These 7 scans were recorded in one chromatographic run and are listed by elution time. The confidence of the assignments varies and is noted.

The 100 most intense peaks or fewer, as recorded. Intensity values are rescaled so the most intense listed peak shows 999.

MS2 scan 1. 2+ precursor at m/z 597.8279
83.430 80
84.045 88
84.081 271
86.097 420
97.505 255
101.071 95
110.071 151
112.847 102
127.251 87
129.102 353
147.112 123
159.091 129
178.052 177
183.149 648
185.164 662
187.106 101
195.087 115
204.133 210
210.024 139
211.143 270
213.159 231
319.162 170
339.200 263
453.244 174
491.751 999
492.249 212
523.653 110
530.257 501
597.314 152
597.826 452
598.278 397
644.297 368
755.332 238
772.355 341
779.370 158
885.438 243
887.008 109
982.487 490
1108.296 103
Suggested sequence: VLPLQNPNN[Deamidated]GK (firm)
Peaks accounted for: 491.75 y9^2, 185.16 a2, 183.15 int(LP-28), 530.26 y5, 982.49 y9, 597.83 precursor^2, 86.10 Imm-L/I, 644.30 y6, 129.10 y1-18, 772.36 y7, 84.08 Imm-K-17, 211.14 int(LP), 339.20 int(PLQ), 885.44 y8, 755.33 y7-17, 213.16 b2, 492.25 y9^2+i, 204.13 y2, 453.24 int(PLQN), 319.16 y3, 147.11 y1, 187.11 y2-17, 101.07 Imm-Q, 84.05 Imm-Q-17

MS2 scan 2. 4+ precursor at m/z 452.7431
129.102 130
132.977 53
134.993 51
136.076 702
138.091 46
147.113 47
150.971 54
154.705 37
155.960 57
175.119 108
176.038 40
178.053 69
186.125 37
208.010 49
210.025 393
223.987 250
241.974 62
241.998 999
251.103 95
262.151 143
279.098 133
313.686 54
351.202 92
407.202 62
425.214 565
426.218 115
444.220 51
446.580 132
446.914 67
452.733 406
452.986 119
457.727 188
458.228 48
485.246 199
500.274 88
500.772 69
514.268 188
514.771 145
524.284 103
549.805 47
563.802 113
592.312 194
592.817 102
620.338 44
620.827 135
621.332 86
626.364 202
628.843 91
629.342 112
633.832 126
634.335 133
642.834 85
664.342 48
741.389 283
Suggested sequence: N[Deamidated]RVNSGRELVGTVYSR (tentative) or NRVN[Deamidated]SGRELVGTVYSR (tentative)
Too few site-determining ions to place the modification firmly.
Peaks accounted for, taking the likeliest candidate: 136.08 Imm-Y, 425.21 y3, 485.25 b4, 592.31 b11^2, 457.73 b8^2, 514.27 b9^2, 514.77 b9^2+i, 262.15 y2, 634.34 b12-18^2+i, 633.83 b12-18^2, 426.22 y3+i, 563.80 b10^2, 175.12 y1, 524.28 y4, 592.82 b11^2+i, 251.10 int(YS), 642.83 b12^2, 407.20 y3-18, 458.23 b8^2+i, 664.34 y6-18

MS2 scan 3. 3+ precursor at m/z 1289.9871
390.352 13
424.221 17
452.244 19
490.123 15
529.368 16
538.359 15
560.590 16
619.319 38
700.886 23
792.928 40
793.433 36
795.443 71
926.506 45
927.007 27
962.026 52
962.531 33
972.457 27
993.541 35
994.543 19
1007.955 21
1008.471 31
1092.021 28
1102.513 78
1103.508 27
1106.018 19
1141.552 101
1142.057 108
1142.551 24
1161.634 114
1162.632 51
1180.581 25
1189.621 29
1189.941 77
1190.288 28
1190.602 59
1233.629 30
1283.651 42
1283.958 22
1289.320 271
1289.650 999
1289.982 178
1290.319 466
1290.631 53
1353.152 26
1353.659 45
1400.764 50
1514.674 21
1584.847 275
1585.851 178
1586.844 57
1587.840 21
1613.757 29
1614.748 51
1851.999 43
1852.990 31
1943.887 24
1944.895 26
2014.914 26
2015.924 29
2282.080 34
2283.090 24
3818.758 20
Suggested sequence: LADYRPEGEAPGEEVKSDAPAVPSPAAPAPTPPPSGGKR picked at isotope +2 (good)
Peaks accounted for: 1289.65 precursor^3+i, 1290.32 precursor^3+3i, 1584.85 y17, 1289.32 precursor^3, 1289.98 precursor^3+2i, 1585.85 y17+i, 1161.63 y12, 1142.06 b22^2+i, 1141.55 b22^2, 1102.51 b10, 795.44 y8, 1586.84 y17+2i, 962.03 y21^2, 1614.75 b15+i, 1162.63 y12+i, 1400.76 y15, 926.51 y20^2, 1353.66 b27^2+i, 1852.00 y20, 1283.65 precursor-17^3, 792.93 y17^2, 619.32 b5, 793.43 y17^2+i, 993.54 y10, 2282.08 b22, 962.53 y21^2+i, 1852.99 y20+i, 2015.92 b19+i, 1613.76 b15, 1092.02 b21^2, 1103.51 b10+i, 927.01 y20^2+i, 972.46 b18^2, 1944.90 b18+i, 2014.91 b19, 1353.15 b27^2, 2283.09 b22+i, 1142.55 b22^2+2i, 1943.89 b18, 700.89 y15^2, 1514.67 b14, 1007.96 b19^2, 1587.84 y17+3i, 994.54 y10+i, 424.22 int(PSPAA)

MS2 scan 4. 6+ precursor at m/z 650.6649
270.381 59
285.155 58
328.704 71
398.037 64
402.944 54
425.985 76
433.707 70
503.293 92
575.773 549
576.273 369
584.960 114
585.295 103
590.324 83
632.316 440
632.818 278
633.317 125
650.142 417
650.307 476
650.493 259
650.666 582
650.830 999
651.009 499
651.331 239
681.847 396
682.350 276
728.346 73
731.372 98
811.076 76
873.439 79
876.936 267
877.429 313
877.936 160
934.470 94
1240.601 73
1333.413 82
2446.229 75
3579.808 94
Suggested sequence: RYAAEHHVADIVVENQSLLPSTQVHHSTSTSGSALR picked at isotope +1 (tentative) or RYAAEHHVADIVVEN[Deamidated]QSLLPSTQVHHSTSTSGSALR (speculative) or RYAAEHHVADIVVENQ[Deamidated]SLLPSTQVHHSTSTSGSALR (speculative) or RYAAEHHVADIVVENQSLLPSTQ[Deamidated]VHHSTSTSGSALR (speculative)
Either deamidation, or the instrument picked a heavier isotope.
Peaks accounted for, taking the likeliest candidate: 575.77 b10^2, 632.32 b11^2, 681.85 b12^2, 576.27 b10^2+i, 632.82 b11^2+i, 682.35 b12^2+i, 876.94 y17^2, 633.32 b11^2+2i, 584.96 y17^3, 585.30 y17^3+i, 503.29 y5, 590.32 y6, 811.08 b22^3, 1240.60 y12, 728.35 b6

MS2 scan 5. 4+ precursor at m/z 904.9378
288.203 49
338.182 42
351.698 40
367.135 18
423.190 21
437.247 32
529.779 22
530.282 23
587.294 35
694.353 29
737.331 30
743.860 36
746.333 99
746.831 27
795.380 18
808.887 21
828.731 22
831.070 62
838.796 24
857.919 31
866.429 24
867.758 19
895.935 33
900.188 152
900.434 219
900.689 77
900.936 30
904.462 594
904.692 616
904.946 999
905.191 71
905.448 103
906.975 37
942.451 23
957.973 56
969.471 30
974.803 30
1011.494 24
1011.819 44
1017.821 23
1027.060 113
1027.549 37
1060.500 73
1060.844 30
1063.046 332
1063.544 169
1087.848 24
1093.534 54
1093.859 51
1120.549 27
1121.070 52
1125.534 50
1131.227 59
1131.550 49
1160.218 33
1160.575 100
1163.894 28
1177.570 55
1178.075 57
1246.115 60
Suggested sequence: HSIVEQTAMQHNDPLSLVETPDDQLDREELR picked at isotope +1 (firm)
Peaks accounted for: 904.95 precursor^4+i, 904.69 precursor^4, 1063.05 y18^2, 900.43 precursor-17^4, 1063.54 y18^2+i, 900.19 precursor-18^4, 905.45 precursor^4+3i, 746.33 b13^2, 900.69 precursor-17^4+i, 1060.50 y27^3, 905.19 precursor^4+2i, 831.07 y21^3, 1246.12 y21^2, 1131.23 y29^3, 1178.08 y20^2+i, 957.97 y16^2, 1177.57 y20^2, 1093.53 y28^3, 1093.86 y28^3+i, 1125.53 b10, 288.20 y2, 338.18 b3, 351.70 y5^2, 743.86 y12^2, 587.29 y9^2, 1160.22 y30^3, 437.25 b4, 857.92 y14^2, 900.94 precursor-17^4+2i, 974.80 y25^3, 1060.84 y27^3+i, 737.33 b13-18^2, 694.35 b6, 746.83 b13^2+i, 1120.55 y19^2, 866.43 b8, 942.45 b17-18^2, 530.28 y8^2+i, 529.78 y8^2, 367.14 int(HND)

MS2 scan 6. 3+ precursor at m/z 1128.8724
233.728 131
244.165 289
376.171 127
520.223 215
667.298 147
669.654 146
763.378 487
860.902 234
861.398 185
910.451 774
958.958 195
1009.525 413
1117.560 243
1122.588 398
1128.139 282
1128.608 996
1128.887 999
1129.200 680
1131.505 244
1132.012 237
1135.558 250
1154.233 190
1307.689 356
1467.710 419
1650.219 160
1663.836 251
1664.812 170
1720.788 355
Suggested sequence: ERSWETKTVGEESSNPVC[Carbamidomethyl]NALVFPYC[Carbamidomethyl]VPK picked at isotope +1 (good)
Peaks accounted for: 910.45 y7, 763.38 y6, 1467.71 y12, 1009.53 y8, 1122.59 y9, 1307.69 y11, 1720.79 b15, 244.17 y2, 1663.84 y14, 1131.51 b20^2, 1117.56 b9, 1132.01 b20^2+i, 860.90 b15^2, 520.22 int(PYC[Carbamidomethyl]V), 958.96 b17^2, 861.40 b15^2+i

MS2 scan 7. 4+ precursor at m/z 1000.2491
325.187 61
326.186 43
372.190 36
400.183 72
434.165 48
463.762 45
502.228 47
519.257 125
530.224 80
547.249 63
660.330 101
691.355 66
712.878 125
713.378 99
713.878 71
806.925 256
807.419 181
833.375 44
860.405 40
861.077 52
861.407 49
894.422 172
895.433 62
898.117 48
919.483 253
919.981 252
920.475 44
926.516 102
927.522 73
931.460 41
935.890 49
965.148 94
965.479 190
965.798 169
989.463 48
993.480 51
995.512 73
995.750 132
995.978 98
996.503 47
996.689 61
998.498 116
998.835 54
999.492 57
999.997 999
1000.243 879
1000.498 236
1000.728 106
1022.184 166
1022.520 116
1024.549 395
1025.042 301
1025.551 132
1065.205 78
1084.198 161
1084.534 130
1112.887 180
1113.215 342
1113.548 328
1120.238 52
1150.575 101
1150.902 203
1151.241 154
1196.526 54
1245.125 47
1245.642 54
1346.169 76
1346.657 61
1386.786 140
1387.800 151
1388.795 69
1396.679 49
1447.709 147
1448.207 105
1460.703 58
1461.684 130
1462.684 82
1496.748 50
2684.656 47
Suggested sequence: FN[Deamidated]GNIISGEAVTTSSGGMSHPLPGAPPPGMFLRPPNSFR picked at isotope +2 (good) or FNGN[Deamidated]IISGEAVTTSSGGMSHPLPGAPPPGMFLRPPNSFR picked at isotope +2 (speculative)
Peaks accounted for, taking the likeliest candidate: 1024.55 y19^2, 1113.22 y33^3+i, 1113.55 y33^3+2i, 1025.04 y19^2+i, 806.93 y14^2, 919.48 y17^2, 919.98 y17^2+i, 1150.90 y34^3+i, 965.48 y28^3+i, 1112.89 y33^3, 1151.24 y34^3+2i, 1025.55 y19^2+2i, 1461.68 b15-18, 519.26 a5, 660.33 b6, 1150.58 y34^3, 965.15 y28^3, 1462.68 b15-18+i, 530.22 b5-17, 1346.17 y26^2, 400.18 int(N[Deamidated]GNI), 547.25 b5, 1496.75 y29^2, 1396.68 y27^2, 434.17 b4, 920.48 y17^2+2i, 931.46 y27^3

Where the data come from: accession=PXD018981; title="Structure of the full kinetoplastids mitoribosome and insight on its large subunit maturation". Species in the dataset: Leishmania tarentolae and Trypanosoma cruzi cruzi. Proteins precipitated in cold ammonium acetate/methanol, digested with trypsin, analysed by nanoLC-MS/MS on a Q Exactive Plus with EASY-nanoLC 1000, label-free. For digestion, trypsin was used.